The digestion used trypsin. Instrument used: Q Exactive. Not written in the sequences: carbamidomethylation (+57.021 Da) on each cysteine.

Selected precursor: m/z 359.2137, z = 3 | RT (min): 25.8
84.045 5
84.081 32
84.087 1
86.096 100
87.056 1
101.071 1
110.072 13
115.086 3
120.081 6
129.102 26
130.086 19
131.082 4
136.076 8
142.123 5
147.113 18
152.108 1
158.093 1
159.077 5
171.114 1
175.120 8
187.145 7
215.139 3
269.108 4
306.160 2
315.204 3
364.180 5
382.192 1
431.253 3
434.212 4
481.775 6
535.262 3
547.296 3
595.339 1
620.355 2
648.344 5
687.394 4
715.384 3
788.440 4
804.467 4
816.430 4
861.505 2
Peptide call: ITGGYRLPAK, very high, 99%
Elemental formula: C49H82N14O13; Matched intensity: 75%; Residues whose order the peaks leave open: G4-R6, P8-A9
Ions assigned: 84.081 = imm. K-17; 86.096 = imm. L/I; 129.102 = y1-18; 130.086 = y1-17; 131.082 = internal-TG-28; 136.076 = imm. Y; 147.113 = y1; 159.077 = internal-TG; 187.145 = a2; 215.139 = b2; 315.204 = y3; 431.253 = y8^2; 434.212 = internal-GGYR; 481.775 = y9^2; 620.355 = a6; 648.344 = b6; 804.467 = y7; 861.505 = y8